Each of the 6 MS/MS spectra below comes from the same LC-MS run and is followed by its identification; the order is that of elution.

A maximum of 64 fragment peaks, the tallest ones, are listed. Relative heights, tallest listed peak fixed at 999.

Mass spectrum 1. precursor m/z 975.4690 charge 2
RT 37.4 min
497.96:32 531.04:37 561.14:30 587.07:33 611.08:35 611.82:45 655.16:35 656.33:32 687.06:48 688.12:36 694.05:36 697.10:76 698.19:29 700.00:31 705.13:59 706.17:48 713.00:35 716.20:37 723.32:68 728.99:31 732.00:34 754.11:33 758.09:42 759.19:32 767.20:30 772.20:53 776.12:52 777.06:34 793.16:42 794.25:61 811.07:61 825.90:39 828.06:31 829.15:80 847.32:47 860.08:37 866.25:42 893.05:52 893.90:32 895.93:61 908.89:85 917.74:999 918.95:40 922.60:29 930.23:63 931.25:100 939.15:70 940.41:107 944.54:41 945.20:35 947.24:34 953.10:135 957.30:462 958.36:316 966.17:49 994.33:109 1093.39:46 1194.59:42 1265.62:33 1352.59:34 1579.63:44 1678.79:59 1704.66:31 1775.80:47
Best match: DRYYSATVGASGYSTPVR [0.99]
Calculated mass: 1948.9279 Da
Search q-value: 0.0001
Neutral mass: 1948.923 Da
Peak annotations:
y8 866.25
y17-H2O^2 908.89
y17^2 917.74
y10 994.33
y12 1194.59
y13 1265.62
y14 1352.59
b15 1579.63
y16 1678.79
b17 1775.80

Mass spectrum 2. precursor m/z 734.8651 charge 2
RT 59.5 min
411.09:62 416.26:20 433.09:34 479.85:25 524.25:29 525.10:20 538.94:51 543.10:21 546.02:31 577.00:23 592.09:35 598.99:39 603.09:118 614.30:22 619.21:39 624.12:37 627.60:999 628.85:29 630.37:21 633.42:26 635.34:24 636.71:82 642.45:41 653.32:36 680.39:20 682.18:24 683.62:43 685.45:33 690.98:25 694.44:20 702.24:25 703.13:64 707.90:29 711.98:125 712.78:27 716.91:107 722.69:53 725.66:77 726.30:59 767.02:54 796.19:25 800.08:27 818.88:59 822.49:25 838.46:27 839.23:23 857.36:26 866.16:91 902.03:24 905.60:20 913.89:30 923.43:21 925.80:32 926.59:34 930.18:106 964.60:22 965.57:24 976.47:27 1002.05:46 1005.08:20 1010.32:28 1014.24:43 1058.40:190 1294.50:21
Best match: VDPVGAC(+125.05)VGLNGSR [0.99]
Calculated mass: 1467.7140 Da
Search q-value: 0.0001
Neutral mass: 1467.716 Da
Peak annotations:
b4 411.09
y4 433.09
b6 538.94
y5 546.02
y6 603.09
y12^2 627.60
y7 702.24
b7 767.02
b8 866.16
y8 930.18
y10 1058.40
b13 1294.50

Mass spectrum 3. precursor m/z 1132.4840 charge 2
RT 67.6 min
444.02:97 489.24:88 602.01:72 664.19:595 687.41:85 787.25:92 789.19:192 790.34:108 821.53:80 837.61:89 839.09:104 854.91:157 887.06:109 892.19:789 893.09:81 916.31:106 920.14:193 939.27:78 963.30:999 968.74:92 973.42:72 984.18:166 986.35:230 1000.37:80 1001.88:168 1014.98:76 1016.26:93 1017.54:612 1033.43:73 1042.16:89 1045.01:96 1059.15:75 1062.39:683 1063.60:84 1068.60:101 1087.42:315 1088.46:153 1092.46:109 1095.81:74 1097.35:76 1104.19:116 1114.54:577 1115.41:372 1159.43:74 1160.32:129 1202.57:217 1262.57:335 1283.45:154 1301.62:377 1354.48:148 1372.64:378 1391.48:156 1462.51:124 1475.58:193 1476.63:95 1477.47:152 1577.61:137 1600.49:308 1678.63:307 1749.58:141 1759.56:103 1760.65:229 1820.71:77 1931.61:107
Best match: AAGEDAATDAEEAVAC(+125.05)PYAEGK [0.99]
Calculated mass: 2262.9587 Da
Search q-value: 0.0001
Neutral mass: 2262.953 Da
Peak annotations:
b5 444.02
y6 664.19
b8 or y12-H2O^2 687.41
y14^2 789.19
y7 892.19
y7 iso1 893.09
y8 963.30
b11-H2O 984.18
y19^2 1033.43
y9 1062.39
y21^2 1097.35
b13 1202.57
y11 1262.57
b14-H2O 1283.45
b14 1301.62
b15-H2O 1354.48
b15 1372.64
y12 1391.48
y13 1462.51
y14 1577.61
b16 1600.49
y15 1678.63
y16 1749.58
y17 1820.71
b19 1931.61

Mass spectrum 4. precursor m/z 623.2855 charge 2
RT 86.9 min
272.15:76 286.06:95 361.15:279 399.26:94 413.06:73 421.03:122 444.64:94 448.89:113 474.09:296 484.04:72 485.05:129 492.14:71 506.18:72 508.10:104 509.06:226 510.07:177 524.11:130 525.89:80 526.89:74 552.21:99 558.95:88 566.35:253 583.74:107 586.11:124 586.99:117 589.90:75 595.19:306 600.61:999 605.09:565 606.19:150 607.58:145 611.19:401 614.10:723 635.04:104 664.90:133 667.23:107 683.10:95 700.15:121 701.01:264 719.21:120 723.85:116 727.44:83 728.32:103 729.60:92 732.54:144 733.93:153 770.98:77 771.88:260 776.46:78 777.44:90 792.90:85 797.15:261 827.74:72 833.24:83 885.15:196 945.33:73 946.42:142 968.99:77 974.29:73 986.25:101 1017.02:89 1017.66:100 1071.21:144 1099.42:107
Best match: C(+125.05)GYWHLWR [0.99]
Calculated mass: 1244.5549 Da
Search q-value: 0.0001
Neutral mass: 1244.556 Da
Peak annotations:
y5^2 399.26
a3 421.03
b3 448.89
y3 474.09
y7^2 509.06
y4 611.19
p-H2O^2 614.10
b4 635.04
y5 797.15
b6 885.15
b7 1071.21

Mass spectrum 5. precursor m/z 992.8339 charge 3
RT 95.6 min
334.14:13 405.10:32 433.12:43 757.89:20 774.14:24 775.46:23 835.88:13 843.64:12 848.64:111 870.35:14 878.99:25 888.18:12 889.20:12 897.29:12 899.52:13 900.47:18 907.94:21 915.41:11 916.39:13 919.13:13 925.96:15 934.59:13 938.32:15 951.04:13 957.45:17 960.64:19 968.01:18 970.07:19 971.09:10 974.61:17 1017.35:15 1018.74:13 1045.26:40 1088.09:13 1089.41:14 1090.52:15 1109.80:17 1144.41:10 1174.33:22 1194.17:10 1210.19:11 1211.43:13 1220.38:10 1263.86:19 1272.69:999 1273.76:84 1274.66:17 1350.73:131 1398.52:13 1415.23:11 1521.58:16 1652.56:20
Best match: YIGVPVEEIGYNQPAGVRYPTENPWK [0.90]
Calculated mass: 2975.4818 Da
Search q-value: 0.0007
Neutral mass: 2975.480 Da
Peak annotations:
b4 433.12
y6 774.14
y22^3 848.64
y15^2 878.99
y20^2 1174.33
y22^2 1272.69
y24^2 1350.73

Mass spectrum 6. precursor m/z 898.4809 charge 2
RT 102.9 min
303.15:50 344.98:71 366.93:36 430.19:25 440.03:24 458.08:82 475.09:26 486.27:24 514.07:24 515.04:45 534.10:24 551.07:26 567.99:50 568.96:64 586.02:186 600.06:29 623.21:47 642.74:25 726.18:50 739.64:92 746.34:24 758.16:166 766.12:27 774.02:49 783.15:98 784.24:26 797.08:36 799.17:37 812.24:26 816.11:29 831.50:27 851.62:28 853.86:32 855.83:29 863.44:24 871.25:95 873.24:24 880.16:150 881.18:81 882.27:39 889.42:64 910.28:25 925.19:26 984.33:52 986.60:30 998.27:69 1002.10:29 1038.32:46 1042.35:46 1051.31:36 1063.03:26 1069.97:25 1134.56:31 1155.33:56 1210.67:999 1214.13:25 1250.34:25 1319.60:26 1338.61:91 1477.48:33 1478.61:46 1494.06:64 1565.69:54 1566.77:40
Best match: TQDLQPELIDQVLGAR [0.99]
Calculated mass: 1794.9476 Da
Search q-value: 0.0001
Neutral mass: 1794.947 Da
Peak annotations:
y3 303.15
b3 344.98
a4 430.19
b4-H2O 440.03
b4 458.08
y5 515.04
b5-H2O 567.99
b5 586.02
y7 758.16
b7 812.24
y8 871.25
p-H2O^2 889.42
b8 925.19
y9 984.33
b9 1038.32
y11 1210.67
y12 1338.61

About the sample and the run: Digestion enzyme: trypsin. Fragment spectra were generated by CID and measured on Orbitrap Fusion Lumos. MS2 resolution: low (0.5 m/z tolerance).